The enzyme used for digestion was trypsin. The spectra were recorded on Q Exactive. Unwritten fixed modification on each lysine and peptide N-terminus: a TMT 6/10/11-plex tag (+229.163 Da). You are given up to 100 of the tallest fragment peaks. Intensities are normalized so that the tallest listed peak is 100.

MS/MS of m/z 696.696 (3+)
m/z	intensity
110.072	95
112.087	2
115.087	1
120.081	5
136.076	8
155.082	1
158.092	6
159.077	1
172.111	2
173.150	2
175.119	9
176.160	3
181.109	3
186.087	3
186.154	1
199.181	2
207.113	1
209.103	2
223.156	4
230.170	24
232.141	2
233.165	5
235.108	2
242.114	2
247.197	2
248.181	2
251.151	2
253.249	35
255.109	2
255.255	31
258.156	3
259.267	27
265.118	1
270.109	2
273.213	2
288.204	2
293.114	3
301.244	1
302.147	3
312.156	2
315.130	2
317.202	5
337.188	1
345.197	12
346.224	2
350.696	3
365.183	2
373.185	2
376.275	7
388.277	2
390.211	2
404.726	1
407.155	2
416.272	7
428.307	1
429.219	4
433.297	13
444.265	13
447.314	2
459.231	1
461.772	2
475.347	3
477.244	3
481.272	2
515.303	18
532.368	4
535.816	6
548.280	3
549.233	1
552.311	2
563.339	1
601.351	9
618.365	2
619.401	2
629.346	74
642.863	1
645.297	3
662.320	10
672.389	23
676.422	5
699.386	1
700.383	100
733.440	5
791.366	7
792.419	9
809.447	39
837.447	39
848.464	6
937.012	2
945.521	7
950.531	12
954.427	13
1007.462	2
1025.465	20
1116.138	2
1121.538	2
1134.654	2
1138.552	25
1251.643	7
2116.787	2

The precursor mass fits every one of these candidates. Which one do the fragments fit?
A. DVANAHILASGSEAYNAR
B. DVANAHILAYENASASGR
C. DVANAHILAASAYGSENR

Answer: B

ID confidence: secure
Labelled peaks:
110.072: imm. H
112.087: imm. R-NH3
136.076: imm. Y
158.092: y_1-NH3
159.077: AS internal
175.119: y_1
181.109: AH-CO internal
186.087: AN internal
207.113: AY-CO internal
209.103: AH internal
223.156: HI-CO internal
230.170: cleaved tag
232.141: y_2
235.108: AY internal
251.151: HI internal
265.118: YE-CO internal
293.114: YE internal
302.147: y_3-NH3
315.130: ENA internal
317.202: a_1
345.197: b_1
373.185: y_4-NH3
390.211: y_4
407.155: YEN internal
416.272: a_2
444.265: b_2
459.231: y_5-H2O
477.244: y_5
515.303: b_3
548.280: y_6
601.351: a_4
629.346: b_4
645.297: y_7-NH3
662.320: y_7
672.389: a_5
700.383: b_5
791.366: y_8
809.447: a_6
837.447: b_6
950.531: b_7
954.427: y_9
1007.462: y_10-H2O
1025.465: y_10
1121.538: y_11-NH3
1134.654: b_9
1138.552: y_11
1251.643: y_12